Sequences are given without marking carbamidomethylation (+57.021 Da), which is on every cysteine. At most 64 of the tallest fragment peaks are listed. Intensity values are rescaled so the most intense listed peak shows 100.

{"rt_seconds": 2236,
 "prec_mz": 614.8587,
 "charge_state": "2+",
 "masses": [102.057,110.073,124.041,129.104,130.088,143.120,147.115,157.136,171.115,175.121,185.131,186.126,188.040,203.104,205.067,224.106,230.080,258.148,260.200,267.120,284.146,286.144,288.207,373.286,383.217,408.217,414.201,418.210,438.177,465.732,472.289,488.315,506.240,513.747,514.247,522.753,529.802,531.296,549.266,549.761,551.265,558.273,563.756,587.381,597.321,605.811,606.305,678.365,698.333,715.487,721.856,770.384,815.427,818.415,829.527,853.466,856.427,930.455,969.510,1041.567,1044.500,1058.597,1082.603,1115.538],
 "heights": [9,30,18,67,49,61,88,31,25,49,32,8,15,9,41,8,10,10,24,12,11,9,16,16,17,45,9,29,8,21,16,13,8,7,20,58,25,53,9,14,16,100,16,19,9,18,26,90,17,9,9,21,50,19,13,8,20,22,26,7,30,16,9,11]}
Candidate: GLDNNKVDLIK - 99%
PTMs: none
Molecular formula: C53H93N15O18
Calculated mass: 1227.6823 Da
Mass error: +16.7 ppm
Matched intensity: 33%
Bond coverage: 9 of 10
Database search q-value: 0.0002
Measured neutral mass: 1227.703 Da
Order taken from the database: G1-L2
Peak labels: 129.104 is y1-H2O | 130.088 is y1-NH3 | 143.120 is a2 | 147.115 is y1 | 171.115 is b2 | 258.148 is a3 | 260.200 is y2 | 286.144 is b3 | 373.286 is y3 | 472.289 is y8^2 | 488.315 is y4 | 529.802 is y9^2 | 587.381 is y5 | 715.487 is y6 | 829.527 is y7 | 856.427 is b8 | 969.510 is b9 | 1041.567 is y9-NH3 | 1058.597 is y9 | 1082.603 is b10

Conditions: The protease used was trypsin. Fragment spectra were generated by HCD and measured on Q Exactive HF-X.